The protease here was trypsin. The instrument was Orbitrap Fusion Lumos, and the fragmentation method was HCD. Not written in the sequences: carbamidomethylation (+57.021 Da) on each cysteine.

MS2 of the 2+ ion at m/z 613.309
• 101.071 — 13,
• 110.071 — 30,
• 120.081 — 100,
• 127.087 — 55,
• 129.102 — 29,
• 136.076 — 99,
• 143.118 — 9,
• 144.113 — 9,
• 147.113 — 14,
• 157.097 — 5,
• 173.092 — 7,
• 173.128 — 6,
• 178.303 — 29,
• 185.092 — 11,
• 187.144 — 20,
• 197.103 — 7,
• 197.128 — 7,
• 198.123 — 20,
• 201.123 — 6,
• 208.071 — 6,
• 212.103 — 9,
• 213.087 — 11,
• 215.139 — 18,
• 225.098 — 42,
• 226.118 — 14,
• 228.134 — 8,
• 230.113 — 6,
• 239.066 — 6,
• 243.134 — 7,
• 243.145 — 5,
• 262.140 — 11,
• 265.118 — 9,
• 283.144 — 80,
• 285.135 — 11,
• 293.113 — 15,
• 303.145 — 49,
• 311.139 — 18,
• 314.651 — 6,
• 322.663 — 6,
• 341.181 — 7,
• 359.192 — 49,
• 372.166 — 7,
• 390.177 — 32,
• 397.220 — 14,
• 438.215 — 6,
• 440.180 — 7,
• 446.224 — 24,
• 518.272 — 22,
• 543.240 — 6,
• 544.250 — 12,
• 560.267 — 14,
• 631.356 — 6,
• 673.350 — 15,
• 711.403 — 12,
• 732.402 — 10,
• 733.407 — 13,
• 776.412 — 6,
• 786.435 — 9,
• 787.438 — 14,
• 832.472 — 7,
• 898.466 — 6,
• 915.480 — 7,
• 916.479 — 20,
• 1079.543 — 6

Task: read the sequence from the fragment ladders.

The precursor at m/z 613.309, charge 2+, has a neutral mass of 1224.603 Da.

We read the y series from the C-terminus, starting from water plus a proton (19.018):
y1 147.113: +128.095 = K
y2 262.140: +115.027 = D
y3 359.192: +97.052 = P
y4 446.224: +87.032 = S
y5 560.267: +114.043 = N
y6 673.350: +113.083 = L/I
y7 786.435: +113.085 = L/I
y8 915.480: +129.045 = E
From the last y ion to the intact peptide (MH+): 310.13 = a gap (could be F + Y, in either order)

b series, read from the N-terminus, starting from a proton (1.007):
b2 311.139: +310.132 = a gap (could be F + Y, in either order)
b3 440.180: +129.041 = E

Result: [310.132 Da]ELLNSPDK, incomplete where a mass is shown. L is written for L/I.

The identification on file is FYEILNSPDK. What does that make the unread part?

310.132 = FY (calculated 310.132)
Total: 1224.603 Da calculated, 1224.603 Da from the precursor.

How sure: almost certain, 99%
What each peak is: 120.081 = immonium F; 129.102 = y1-H2O; 136.076 = immonium Y; 147.113 = y1; 157.097 = SP-CO internal; 185.092 = SP internal; 213.087 = PD internal; 215.139 = EI-CO internal; 228.134 = LN internal; 243.134 = EI internal; 262.140 = y2; 265.118 = YE-CO internal; 283.144 = a2; 293.113 = YE internal; 311.139 = b2; 341.181 = y3-H2O; 359.192 = y3; 440.180 = b3; 446.224 = y4; 543.240 = y5-NH3; 560.267 = y5; 673.350 = y6; 786.435 = y7; 915.480 = y8